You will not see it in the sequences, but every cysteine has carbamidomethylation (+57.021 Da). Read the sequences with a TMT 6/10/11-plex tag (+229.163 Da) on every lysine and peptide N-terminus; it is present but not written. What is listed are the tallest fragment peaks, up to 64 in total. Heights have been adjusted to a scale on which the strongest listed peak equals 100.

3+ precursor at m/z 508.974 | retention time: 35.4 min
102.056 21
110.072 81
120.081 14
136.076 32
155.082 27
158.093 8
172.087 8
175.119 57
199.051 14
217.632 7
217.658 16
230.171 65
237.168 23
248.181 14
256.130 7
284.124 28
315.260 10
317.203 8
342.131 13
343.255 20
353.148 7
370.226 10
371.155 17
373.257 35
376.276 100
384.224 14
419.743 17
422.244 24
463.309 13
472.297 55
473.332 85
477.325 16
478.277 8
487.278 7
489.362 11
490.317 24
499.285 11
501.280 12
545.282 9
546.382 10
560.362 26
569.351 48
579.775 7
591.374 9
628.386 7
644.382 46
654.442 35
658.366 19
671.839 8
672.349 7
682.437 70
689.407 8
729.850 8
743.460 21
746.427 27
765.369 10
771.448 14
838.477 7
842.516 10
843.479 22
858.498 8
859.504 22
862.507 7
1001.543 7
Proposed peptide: IEPIPGESPK (confident, 99%)
Molecular formula: C64[13C]8H119N13[15N]2O20
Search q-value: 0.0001
Measured neutral mass: 1523.900 Da
Residues the ladder does not order: none
Identified fragments: 376.276 (y1), 473.332 (y2), 237.168 (y2²⁺), 560.362 (y3), 689.407 (y4), 746.427 (y5), 843.479 (y6), 422.244 (y6²⁺), 343.255 (b1), 472.297 (b2), 569.351 (b3), 682.437 (b4), 315.260 (a1), 654.442 (a4), 284.124 (internal PGE), 371.155 (internal PGES), 102.056 (E immonium), 230.171 (cleaved tag)

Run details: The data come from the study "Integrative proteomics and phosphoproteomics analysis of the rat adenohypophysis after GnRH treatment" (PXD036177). Origin (species): Rattus norvegicus. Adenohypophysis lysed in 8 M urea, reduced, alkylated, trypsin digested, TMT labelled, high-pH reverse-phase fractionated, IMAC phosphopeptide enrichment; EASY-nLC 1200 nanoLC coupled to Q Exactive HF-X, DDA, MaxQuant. Experimental condition: material: adenohypophysis; multiplexed conditions: negative control and GnRH (gonadorelin) treated. Proteolysis was carried out with trypsin. Fragmentation was done with HCD.